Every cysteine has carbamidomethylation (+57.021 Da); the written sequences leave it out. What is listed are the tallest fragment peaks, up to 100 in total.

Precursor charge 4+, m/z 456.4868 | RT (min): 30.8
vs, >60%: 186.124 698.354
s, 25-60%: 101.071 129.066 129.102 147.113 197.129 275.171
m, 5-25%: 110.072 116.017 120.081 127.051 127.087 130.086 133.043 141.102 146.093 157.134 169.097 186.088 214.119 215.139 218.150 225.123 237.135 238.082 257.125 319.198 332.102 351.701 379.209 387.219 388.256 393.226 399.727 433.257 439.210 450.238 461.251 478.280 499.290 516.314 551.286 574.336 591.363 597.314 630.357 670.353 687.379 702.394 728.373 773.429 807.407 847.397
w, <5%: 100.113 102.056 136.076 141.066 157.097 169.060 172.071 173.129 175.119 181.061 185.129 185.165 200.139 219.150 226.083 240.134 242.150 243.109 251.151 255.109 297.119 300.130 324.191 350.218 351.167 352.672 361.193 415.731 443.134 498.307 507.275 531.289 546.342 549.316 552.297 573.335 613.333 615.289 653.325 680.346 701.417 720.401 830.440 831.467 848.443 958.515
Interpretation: EIVHLQAGQCGNQIGAK (low, 50%); else EIVHIQAGQCGNQIGAK (low, 50%)
Fragment assignments (top candidate): 101.071 [Imm-Q], 102.056 [a1], 110.072 [Imm-H], 129.102 [y1-H2O], 130.086 [y1-NH3], 133.043 [Imm-C(cam)], 147.113 [y1], 200.139 [y2-H2O], 215.139 [a2], 218.150 [y2], 225.123 [b2-H2O], 240.134 [b4 2+], 242.150 [internal IGA], 257.125 [internal QAG], 275.171 [y3], 300.130 [internal GNQ], 324.191 [b3-H2O], 332.102 [internal CGN], 350.218 [internal IVH], 351.701 [b6-H2O 2+], 379.209 [internal HLQ], 387.219 [b7-H2O 2+], 388.256 [y4], 415.731 [b8-H2O 2+], 461.251 [b4-H2O], 478.280 [internal VHLQ], 499.290 [y5-NH3], 516.314 [y5], 574.336 [b5-H2O], 613.333 [y6-NH3], 630.357 [y6], 670.353 [y7-NH3], 687.379 [y7], 702.394 [b6-H2O], 720.401 [b6], 773.429 [b7-H2O], 958.515 [b9-H2O]

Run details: Species: Homo sapiens. Recorded for this sample: strain: HEK293T; medium: DMEM with 10% fetal calf serum and 2 mM glutamine; method: Q Exactive, HCD, label-free. Protease for the digest: trypsin. Precursors were fragmented using HCD.